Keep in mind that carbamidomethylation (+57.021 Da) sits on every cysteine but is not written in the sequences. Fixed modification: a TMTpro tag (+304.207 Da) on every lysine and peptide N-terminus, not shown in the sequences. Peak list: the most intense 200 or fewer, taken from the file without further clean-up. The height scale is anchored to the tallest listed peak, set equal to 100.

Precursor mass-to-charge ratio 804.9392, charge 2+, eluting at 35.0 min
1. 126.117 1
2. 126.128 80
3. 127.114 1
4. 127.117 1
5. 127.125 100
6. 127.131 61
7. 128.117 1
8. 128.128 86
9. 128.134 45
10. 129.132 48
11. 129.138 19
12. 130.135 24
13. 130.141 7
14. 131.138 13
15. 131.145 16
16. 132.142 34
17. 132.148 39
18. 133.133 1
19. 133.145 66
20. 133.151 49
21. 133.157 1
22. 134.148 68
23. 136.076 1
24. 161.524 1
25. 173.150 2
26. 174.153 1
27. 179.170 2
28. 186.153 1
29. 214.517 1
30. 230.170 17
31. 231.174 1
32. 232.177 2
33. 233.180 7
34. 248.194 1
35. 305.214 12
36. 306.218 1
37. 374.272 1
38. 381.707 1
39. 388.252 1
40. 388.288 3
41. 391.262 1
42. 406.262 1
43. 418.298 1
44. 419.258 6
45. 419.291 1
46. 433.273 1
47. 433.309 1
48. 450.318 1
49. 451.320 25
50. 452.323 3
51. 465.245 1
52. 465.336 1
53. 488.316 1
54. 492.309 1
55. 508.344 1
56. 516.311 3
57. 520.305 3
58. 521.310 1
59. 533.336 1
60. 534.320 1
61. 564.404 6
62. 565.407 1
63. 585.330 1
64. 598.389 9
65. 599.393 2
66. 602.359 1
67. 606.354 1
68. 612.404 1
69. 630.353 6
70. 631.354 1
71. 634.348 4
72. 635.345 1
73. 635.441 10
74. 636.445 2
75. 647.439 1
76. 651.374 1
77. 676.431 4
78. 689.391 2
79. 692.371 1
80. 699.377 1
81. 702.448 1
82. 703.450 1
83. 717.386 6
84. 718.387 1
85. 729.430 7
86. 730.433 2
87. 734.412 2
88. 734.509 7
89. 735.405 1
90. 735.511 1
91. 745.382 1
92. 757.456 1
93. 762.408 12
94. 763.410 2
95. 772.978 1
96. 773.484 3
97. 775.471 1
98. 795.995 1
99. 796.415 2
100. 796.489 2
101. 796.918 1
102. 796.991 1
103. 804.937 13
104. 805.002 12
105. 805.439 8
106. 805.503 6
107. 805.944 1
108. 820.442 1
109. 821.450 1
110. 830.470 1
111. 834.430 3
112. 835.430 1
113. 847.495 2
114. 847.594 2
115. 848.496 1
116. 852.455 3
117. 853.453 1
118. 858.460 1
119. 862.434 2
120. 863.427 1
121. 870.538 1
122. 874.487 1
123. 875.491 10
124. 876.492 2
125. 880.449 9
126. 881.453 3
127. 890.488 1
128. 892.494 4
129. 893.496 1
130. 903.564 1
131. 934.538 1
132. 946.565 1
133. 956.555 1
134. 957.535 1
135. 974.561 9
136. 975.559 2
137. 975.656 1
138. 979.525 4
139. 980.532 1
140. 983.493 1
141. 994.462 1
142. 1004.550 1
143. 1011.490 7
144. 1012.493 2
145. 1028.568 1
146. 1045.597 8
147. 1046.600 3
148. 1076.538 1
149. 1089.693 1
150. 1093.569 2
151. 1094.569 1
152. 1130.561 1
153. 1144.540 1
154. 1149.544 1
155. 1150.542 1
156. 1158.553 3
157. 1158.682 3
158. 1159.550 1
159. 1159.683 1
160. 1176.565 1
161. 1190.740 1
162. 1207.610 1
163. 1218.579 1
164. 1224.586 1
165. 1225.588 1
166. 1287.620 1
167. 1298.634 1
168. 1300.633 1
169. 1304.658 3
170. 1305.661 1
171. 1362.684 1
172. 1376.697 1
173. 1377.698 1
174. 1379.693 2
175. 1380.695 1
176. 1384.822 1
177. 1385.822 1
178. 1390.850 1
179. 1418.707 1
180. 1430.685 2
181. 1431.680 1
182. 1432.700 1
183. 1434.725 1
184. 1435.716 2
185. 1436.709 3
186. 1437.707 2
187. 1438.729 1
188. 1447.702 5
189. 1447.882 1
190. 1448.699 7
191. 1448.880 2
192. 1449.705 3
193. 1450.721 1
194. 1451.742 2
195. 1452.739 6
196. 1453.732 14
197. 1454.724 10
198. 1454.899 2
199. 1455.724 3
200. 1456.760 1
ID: PNNSYMFK (prob. 99%)
Error: +0.7 ppm
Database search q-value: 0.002
Peak annotations: reporter ion 126.117, reporter ion 126.128, reporter ion 127.125, reporter ion 127.131, reporter ion 128.128, reporter ion 128.134, reporter ion 129.132, reporter ion 129.138, reporter ion 130.135, reporter ion 130.141, reporter ion 131.138, reporter ion 131.145, reporter ion 132.142, reporter ion 132.148, reporter ion 133.145, reporter ion 133.151, reporter ion 133.157, reporter ion 134.148, Y immonium 136.076, tag ion 305.214, tag ion 13C 306.218, a1+ 374.272, y1-H2O+ 433.309, y1+ 451.320, y1+ 13C 452.323, a2+ 488.316, b2+ 516.311, y2+ 598.389, y2+ 13C 599.393, a3+ 602.359, b3+ 630.353, b3+ 13C 631.354, a4+ 689.391, b4-H2O+ 699.377, b4+ 717.386, b4+ 13C 718.387, y3+ 729.430, y3+ 13C 730.433, prec++ 804.937, prec++ 13C 805.439, prec++ 13C2 805.944, a5+ 852.455, a5+ 13C 853.453, b5-H2O+ 862.434, b5-NH3+ 863.427, y4-H2O+ 874.487, b5+ 880.449, b5+ 13C 881.453, y4+ 892.494, y4+ 13C 893.496, y5+ 979.525, y5+ 13C 980.532, a6+ 983.493, b6-NH3+ 994.462, b6+ 1011.490, b6+ 13C 1012.493, y6-NH3+ 1076.538, y6+ 1093.569, y6+ 13C 1094.569, a7+ 1130.561, b7+ 1158.553, b7+ 13C 1159.550, y7+ 1207.610

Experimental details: The sample originates from Homo sapiens. The sample: material: cells; health: childhood B cell precursor acute lymphoblastic leukemia; extract: soluble protein after heat treatment; fraction: 56. The digest was prepared with trypsin. Mass spectrometer: Q Exactive HF. Fragmentation method: HCD.